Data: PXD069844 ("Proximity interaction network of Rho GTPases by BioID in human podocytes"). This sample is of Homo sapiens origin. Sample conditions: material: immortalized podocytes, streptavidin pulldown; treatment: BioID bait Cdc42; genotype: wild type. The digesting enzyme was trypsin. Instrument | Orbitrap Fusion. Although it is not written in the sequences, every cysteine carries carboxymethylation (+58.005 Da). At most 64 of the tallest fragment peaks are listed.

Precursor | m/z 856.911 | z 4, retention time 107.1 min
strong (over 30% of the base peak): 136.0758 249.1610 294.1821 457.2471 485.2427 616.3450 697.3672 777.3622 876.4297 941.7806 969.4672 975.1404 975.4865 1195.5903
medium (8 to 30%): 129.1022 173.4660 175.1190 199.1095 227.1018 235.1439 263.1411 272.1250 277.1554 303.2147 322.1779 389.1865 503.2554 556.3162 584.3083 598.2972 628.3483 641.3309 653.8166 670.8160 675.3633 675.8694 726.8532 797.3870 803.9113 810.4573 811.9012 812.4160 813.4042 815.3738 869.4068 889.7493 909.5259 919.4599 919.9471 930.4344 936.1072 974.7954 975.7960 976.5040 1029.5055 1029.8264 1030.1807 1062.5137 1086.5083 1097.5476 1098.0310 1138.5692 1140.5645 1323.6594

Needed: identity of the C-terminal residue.
It is arginine (R).

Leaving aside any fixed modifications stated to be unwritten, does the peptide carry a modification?
No reportable modification.

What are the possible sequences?
EPLYVGVDDDKANATVDGLEQGYVVCPSEKR, 99%

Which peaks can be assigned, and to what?
y1 at 175.1190, y2 at 303.2147, y5 at 616.3450, y6 at 777.3622, y6^2 at 389.1865, y7 at 876.4297, y8 at 975.4865, y9 at 1138.5692, y10 at 1195.5903, y10^2 at 598.2972, y11 at 1323.6594, y12^2 at 726.8532, y14^2 at 811.9012, y15^2 at 869.4068, y17^2 at 969.4672, y20^2 at 1097.5476, y24^3 at 889.7493, y26^3 at 941.7806, y27^3 at 974.7954, b2 at 227.1018, b4 at 503.2554, b18^2 at 930.4344, y11-NH3^2 at 653.8166, b3-H2O at 322.1779, b4-H2O at 485.2427, b5-H2O at 584.3083, b6-H2O at 641.3309, a2 at 199.1095, internal YV-CO at 235.1439, internal LY-CO at 249.1610, internal YV at 263.1411, internal GVD at 272.1250, internal LY at 277.1554, Imm-Y at 136.0758

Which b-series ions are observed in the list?
b2, b4 and b18.

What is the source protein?
ATP-dependent RNA helicase DDX18 (DDX18, Q9NVP1), residues 382 to 412.

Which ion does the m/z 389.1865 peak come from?
The identity of the m/z 389.1865 peak is y6^2: the last 6 residues (CPSEKR), charge 2+.

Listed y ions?
y1, y2, y5, y6, y7, y8, y9, y10, y11, y12, y14, y15, y17, y20, y24, y26 and y27.